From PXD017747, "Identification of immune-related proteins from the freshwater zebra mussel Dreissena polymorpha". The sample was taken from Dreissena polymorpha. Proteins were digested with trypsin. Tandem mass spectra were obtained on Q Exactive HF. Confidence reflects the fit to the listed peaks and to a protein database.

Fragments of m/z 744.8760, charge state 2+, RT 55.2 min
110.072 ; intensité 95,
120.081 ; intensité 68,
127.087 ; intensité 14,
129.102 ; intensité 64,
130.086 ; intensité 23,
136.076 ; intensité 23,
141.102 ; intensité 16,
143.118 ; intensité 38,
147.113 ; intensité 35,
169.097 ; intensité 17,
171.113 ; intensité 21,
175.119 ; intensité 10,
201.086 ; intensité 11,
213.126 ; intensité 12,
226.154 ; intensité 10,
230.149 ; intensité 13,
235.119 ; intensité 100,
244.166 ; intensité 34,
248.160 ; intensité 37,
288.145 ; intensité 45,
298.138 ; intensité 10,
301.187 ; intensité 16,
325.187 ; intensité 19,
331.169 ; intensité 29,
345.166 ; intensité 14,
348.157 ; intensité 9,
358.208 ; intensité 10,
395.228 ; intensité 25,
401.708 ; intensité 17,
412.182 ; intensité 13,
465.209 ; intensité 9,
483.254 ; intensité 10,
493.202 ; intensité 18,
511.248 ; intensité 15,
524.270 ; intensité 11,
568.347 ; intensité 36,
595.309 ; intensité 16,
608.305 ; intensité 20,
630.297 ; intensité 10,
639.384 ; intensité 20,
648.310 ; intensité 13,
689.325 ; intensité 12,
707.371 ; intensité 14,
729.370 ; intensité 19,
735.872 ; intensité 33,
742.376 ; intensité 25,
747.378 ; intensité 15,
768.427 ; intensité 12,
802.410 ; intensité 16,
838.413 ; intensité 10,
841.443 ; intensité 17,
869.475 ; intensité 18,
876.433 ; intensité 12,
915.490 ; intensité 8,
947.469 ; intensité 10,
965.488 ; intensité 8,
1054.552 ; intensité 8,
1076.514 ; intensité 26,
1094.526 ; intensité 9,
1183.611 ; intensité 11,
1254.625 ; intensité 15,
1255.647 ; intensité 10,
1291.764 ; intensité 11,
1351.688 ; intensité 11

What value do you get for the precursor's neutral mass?
The neutral mass is 1487.737 Da, from (m/z − 1.00728) × 2.

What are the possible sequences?
- HPAENVVFAEFTK | 99%

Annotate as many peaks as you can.
110.072 = H immonium; 120.081 = F immonium; 129.102 = y1-H2O+; 130.086 = y1-NH3+; 141.102 = int(PA-CO); 147.113 = y1+; 169.097 = int(PA); 201.086 = int(AE); 230.149 = y2-H2O+; 235.119 = b2+; 248.160 = y2+; 288.145 = b3-H2O+; 298.138 = int(PAE); 348.157 = int(FAE); 395.228 = y3+; 412.182 = int(PAEN); 511.248 = int(PAENV); 524.270 = y4+; 595.309 = y5+; 630.297 = b6-H2O+; 648.310 = b6+; 729.370 = b7-H2O+; 735.872 = precursor-H2O++; 742.376 = y6+; 747.378 = b7+; 841.443 = y7+; 876.433 = b8-H2O+; 947.469 = b9-H2O+; 965.488 = b9+; 1054.552 = y9+; 1076.514 = b10-H2O+; 1094.526 = b10+; 1183.611 = y10+; 1254.625 = y11+; 1351.688 = y12+

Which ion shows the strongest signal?
What appears at m/z 235.119 is b2+, namely the first 2 residues (HP), charge 1+.